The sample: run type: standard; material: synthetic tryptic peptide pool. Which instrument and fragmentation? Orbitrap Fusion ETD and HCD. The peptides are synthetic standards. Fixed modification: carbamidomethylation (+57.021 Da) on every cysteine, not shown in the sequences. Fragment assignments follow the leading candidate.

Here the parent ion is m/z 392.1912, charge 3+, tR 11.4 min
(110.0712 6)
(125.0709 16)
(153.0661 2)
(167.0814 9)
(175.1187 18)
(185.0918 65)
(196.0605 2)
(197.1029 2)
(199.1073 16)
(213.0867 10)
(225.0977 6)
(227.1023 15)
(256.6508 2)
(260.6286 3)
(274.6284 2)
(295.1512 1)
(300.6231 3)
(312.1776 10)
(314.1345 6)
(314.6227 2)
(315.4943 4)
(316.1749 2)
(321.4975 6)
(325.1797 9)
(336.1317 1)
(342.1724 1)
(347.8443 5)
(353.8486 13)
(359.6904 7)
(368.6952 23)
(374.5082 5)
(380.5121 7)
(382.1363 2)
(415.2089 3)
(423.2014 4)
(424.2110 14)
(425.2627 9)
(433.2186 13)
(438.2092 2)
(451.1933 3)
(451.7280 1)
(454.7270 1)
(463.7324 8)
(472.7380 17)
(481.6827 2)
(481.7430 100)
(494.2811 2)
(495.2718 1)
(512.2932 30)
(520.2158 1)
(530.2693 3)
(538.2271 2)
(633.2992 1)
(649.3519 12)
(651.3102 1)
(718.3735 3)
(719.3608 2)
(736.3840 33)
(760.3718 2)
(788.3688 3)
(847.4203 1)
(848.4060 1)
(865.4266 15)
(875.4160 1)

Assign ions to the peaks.
y1 175.1187; y2 312.1776; y3 425.2627; y4 512.2932; y4²⁺ 256.6508; y5 649.3519; y5²⁺ 325.1797; y6 736.3840; y6²⁺ 368.6952; y7 865.4266; y7²⁺ 433.2186; y8²⁺ 481.7430; y8³⁺ 321.4975; y9²⁺ 530.2693; y9³⁺ 353.8486; b2 213.0867; y2-NH3 295.1512; y4-H2O 494.2811; y4-NH3 495.2718; y5-H2O²⁺ 316.1749; y6-H2O 718.3735; y6-NH3 719.3608; y6-H2O²⁺ 359.6904; y7-H2O 847.4203; y7-NH3 848.4060; y7-H2O²⁺ 424.2110; y8-H2O²⁺ 472.7380; a2 185.0918; internal SH-CO 197.1029; internal PE-CO 199.1073; internal SH 225.0977; internal PE 227.1023; internal PES 314.1345; internal PESH 451.1933; internal PESHS 538.2271; internal PESHSL 651.3102; Imm-H 110.0712

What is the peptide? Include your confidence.
DPPESHSLHR
ID confidence: 99%